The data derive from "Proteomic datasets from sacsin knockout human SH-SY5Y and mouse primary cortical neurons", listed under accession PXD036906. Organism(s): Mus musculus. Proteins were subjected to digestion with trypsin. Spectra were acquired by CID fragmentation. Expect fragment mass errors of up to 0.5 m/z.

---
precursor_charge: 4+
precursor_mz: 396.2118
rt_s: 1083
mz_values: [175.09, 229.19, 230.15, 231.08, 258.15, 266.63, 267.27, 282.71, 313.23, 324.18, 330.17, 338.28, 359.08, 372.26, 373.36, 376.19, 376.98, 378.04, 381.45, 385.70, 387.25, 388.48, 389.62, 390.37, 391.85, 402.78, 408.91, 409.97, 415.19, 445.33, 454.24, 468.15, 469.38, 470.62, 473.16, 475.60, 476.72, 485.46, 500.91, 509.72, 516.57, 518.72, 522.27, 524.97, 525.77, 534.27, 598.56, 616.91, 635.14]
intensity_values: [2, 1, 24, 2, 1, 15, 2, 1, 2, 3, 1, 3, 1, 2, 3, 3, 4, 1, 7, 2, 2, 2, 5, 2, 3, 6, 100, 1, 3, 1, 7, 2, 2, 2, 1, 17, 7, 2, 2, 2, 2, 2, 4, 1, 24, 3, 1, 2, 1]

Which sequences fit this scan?
(tmt)-RC(cam)EEMDRK(tmt)
Assignment confidence: 0.99

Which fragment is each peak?
266.63: y2^2+; 376.19: y1; 454.24: y5^2+; 525.77: b6^2+

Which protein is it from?
V-type proton ATPase 116 kDa subunit a 1 (Atp6v0a1, Q9Z1G4), residues 57 to 64.